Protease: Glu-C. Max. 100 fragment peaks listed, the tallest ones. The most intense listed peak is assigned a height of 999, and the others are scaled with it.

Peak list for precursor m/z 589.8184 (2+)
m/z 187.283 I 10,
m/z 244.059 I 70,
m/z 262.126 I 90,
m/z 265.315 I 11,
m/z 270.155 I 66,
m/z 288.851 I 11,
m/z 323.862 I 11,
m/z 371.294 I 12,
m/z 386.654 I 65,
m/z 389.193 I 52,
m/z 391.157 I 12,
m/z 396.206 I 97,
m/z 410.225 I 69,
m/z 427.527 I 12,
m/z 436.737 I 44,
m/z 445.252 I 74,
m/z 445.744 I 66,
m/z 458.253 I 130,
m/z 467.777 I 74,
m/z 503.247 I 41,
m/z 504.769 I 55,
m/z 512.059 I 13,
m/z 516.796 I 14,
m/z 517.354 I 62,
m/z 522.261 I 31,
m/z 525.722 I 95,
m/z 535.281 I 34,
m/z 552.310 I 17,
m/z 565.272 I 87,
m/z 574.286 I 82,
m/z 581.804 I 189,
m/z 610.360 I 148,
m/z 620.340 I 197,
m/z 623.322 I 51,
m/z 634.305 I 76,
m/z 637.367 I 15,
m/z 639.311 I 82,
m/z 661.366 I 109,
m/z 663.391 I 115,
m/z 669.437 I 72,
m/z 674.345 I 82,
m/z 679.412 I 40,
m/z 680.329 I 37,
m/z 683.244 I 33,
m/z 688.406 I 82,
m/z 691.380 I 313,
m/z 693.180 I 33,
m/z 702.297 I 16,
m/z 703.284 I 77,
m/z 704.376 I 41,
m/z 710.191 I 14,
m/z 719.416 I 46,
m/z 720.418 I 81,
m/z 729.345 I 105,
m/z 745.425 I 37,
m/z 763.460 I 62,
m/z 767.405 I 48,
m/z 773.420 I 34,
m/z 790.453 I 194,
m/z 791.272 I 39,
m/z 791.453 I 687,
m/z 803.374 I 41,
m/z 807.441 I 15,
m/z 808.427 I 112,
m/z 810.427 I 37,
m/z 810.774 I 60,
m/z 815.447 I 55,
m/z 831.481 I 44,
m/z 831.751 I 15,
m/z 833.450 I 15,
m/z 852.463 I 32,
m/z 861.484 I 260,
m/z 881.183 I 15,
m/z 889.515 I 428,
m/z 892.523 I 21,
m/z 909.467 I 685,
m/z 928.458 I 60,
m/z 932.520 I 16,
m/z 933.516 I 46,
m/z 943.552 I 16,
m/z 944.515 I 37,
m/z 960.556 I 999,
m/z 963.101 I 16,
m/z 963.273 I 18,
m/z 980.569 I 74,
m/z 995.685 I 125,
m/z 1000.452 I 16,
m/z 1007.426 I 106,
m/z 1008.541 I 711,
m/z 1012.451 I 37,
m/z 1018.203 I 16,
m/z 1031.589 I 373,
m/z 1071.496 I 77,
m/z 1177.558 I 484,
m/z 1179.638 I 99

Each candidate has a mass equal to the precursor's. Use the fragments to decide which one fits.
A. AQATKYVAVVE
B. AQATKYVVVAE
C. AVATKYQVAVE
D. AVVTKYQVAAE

D fits best. Totals of matched b and y ions: 3 for A, 3 for B, 5 for C and 10 for D.

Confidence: 99%
Peak identities: {"y7-NH3^2+": 396.206, "b8^2+": 445.252, "y9^2+": 504.769, "y6": 680.329, "b7-NH3": 773.420, "b7": 790.453, "y7": 808.427, "b8": 889.515, "y8": 909.467, "b9": 960.556, "y9": 1008.541, "b10": 1031.589}